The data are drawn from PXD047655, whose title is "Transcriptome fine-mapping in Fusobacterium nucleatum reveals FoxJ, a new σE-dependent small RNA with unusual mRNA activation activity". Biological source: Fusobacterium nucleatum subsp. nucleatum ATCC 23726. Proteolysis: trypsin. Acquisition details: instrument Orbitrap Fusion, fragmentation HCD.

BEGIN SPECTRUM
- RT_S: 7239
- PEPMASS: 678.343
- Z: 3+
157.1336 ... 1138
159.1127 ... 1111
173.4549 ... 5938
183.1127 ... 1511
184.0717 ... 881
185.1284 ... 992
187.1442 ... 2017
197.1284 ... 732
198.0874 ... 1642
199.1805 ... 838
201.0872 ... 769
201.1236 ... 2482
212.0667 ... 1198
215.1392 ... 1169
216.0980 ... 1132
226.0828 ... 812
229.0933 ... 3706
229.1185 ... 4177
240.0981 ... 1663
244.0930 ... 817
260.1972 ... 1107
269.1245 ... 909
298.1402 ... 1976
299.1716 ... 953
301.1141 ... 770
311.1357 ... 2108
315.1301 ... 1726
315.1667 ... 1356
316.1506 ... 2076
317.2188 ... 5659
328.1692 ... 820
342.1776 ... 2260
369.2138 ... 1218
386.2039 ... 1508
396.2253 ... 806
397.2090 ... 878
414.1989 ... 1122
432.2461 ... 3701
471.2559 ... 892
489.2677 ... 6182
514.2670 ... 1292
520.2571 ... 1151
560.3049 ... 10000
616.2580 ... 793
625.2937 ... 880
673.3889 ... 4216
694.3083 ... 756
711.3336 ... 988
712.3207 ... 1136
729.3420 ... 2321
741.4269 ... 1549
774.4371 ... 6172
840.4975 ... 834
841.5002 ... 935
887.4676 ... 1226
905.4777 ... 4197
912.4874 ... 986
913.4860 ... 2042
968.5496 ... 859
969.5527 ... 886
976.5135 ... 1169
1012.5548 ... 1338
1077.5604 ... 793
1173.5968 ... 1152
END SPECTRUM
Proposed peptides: {"LDSVENALNTAMTLAGN(+0.98)GIK": "low", "LDSVENAINTAMTLAGN(+0.98)GIK": "low"}
The sequence fits with Ile and with Leu.
Observed mass: 2032.007 Da
Fragment matches, taking the likeliest candidate:
  157.1336 internal AL-CO
  159.1127 y3++
  185.1284 internal AL
  187.1442 internal TL-CO
  197.1284 internal TL-H2O
  198.0874 internal NT-H2O
  201.1236 a2
  215.1392 internal TL
  216.0980 internal NT
  226.0828 internal EN-H2O
  229.1185 b2
  244.0930 internal EN
  260.1972 y2
  298.1402 b3-H2O
  299.1716 internal NAL
  301.1141 internal AGN(+0.98)G
  315.1301 internal ENA
  316.1506 b3
  317.2188 y3
  397.2090 b4-H2O
  414.1989 internal VENA
  432.2461 y4
  489.2677 y5
  560.3049 y6
  673.3889 y7
  711.3336 b7-H2O
  712.3207 b7-NH3
  729.3420 b7
  774.4371 y8
  887.4676 y9-H2O
  905.4777 y9
  976.5135 y10
  1077.5604 y11
  1173.5968 y12-H2O